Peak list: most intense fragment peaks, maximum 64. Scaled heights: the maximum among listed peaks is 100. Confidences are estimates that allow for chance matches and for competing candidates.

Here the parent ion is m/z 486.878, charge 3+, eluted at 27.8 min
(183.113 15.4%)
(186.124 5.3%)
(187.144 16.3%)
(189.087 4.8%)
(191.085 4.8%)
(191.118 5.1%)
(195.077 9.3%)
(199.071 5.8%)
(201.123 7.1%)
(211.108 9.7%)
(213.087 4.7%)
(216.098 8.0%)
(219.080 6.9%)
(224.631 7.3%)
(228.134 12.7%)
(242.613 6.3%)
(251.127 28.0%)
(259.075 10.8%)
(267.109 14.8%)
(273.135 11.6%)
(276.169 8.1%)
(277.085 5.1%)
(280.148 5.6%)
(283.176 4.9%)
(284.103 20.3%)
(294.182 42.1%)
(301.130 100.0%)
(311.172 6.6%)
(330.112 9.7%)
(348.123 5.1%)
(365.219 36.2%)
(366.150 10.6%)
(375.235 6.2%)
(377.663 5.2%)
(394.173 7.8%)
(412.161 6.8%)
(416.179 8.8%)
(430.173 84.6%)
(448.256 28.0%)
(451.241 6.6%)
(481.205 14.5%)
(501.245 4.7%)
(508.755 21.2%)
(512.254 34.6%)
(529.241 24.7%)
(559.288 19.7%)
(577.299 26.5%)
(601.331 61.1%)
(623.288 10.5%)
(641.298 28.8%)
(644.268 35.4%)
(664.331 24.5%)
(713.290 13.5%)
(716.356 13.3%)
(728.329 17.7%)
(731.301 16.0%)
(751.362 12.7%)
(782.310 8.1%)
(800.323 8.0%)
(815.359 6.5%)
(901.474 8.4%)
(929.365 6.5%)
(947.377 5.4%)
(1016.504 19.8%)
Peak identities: y2 +FK (294.182); y3 +A (365.219); y3(2+) (183.113); y4 +M(+15.99) (512.254); y5 +E (641.298); y6 +S (728.329); y7 +S (815.359); b2 +YH (301.130); b3 +E (430.173); b4 +V (529.241); b5 +D (644.268); b6 +S (731.301); b6(2+) (366.150); b8 +SE (947.377); y4-64 (448.256); y5-64 (577.299); y5-18 (623.288); y6-64 (664.331); y7-64 (751.362); b3-18 (412.161); b6-18 (713.290); b7-18 (800.323); b8-18 (929.365); a2 (273.135); a4 (501.245); prec-17(3+) (481.205); int. M(+15.99)A-28 (191.085); int. M(+15.99)A (219.080); int. EM(+15.99)-18 (259.075); int. HE (267.109); int. EM(+15.99) (277.085); int. EM(+15.99)A-18 (330.112); int. EM(+15.99)A (348.123)
Shortlist:
#1 YHEVDSSEM(+15.99)AFK: 99%
Mods: oxidation on M9
Matched intensity: 65%
Bonds covered: 9 of 11
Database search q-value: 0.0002
Protein: Elongation factor G (fusA-1, Q8KAG9)
Residues: 579-590
Organism: Chlorobaculum tepidum
Observed mass: 1457.612 Da
Residues whose order the peaks leave open: Y1-H2, F11-K12
Likely interfering peptide: INTINGKDPEVTR, charge 3, m/z 486.26; its peaks: b2 (228.134); y2 (276.169); y3 (375.235); y5 (601.331); y6 (716.356); y8 (901.474)

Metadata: Species of origin: Chlorobaculum tepidum TLS. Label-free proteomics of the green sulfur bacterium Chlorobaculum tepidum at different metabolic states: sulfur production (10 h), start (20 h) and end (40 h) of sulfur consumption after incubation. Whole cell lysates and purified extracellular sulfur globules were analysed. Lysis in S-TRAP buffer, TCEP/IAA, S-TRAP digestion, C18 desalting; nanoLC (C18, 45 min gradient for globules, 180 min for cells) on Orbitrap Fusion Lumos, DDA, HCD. Experimental condition: material: extracellular sulfur globules; time: 40 hours post incubation. Peptides were generated by digestion with trypsin. The fragmentation method was HCD.